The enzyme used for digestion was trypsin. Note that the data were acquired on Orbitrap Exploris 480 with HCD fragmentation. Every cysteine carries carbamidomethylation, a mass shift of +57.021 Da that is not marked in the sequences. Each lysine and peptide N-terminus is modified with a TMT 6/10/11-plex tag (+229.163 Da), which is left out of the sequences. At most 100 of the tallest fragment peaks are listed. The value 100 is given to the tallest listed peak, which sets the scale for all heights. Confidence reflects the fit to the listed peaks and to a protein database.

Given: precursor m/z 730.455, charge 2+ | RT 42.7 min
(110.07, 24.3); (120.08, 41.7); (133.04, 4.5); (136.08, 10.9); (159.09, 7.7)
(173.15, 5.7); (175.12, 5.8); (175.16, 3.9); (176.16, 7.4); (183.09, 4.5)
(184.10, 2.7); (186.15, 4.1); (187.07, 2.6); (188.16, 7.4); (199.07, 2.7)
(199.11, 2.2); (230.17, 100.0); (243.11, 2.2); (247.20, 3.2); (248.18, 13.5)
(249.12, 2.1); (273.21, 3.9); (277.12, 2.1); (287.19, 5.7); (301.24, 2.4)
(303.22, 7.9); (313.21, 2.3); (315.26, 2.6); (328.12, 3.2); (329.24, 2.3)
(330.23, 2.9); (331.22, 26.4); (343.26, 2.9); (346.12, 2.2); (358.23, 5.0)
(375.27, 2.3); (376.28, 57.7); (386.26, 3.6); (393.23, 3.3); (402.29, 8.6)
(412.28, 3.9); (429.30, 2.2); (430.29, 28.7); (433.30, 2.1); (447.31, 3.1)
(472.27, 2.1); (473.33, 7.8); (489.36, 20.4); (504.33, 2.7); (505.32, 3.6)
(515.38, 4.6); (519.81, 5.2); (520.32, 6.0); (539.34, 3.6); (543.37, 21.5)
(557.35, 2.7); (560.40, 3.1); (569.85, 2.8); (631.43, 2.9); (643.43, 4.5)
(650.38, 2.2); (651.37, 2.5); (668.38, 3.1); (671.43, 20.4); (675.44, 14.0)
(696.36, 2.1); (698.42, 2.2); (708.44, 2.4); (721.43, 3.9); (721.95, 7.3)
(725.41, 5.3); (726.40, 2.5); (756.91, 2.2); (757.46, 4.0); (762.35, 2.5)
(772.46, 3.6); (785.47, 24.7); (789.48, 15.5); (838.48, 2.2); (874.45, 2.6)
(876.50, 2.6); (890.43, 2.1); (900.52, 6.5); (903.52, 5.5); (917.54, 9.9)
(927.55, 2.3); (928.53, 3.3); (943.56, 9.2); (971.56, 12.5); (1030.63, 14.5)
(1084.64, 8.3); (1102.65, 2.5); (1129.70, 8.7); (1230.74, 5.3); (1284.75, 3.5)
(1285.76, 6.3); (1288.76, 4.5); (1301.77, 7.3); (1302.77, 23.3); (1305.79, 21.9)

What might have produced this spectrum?
TVLQNWLK (99%)

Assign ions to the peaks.
imm W at 159.09, cleaved tag at 230.17, internal-QN at 243.11, a1 at 303.22, b1 at 331.22, y1 at 376.28, a2 at 402.29, b2-H2O at 412.28, b2 at 430.29, y2 at 489.36, a3 at 515.38, b3 at 543.37, b4 at 671.43, y3 at 675.44, parent-NH3 2+ at 721.95, y4-NH3 at 772.46, b5 at 785.47, y4 at 789.48, y5-NH3 at 900.52, y5 at 917.54, a6 at 943.56, b6 at 971.56, y6 at 1030.63, b7 at 1084.64, y7 at 1129.70